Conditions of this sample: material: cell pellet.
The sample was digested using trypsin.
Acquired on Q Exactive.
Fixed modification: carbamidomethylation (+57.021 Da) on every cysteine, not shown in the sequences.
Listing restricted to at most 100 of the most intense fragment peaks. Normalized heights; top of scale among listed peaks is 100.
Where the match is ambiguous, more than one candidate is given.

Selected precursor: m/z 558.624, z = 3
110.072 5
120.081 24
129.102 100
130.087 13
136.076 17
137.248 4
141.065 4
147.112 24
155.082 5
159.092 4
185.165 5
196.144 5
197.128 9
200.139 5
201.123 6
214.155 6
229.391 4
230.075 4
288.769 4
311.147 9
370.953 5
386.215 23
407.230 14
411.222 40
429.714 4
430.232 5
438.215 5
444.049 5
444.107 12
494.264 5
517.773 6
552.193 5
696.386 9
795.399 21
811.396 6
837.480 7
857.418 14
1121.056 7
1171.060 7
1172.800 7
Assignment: KAEFSTSKPGFSPYK
Probability correct: 90%
PTMs: none
Elemental formula: C78H116N18O23
Intensity explained: 48%
Backbone bonds with an ion: 5 of 14
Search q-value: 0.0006
Neutral mass: 1672.850 Da
Order not fixed by the main ion series: K1-A2, E3-K8, P9-F11, P13-Y14
Ions assigned: 147.112 [y1] | 407.230 [y3] | 494.264 [y4] | 795.399 [y7] | 200.139 [b2] | 129.102 [y1-H2O] | 130.087 [y1-NH3] | 120.081 [F immonium] | 136.076 [Y immonium]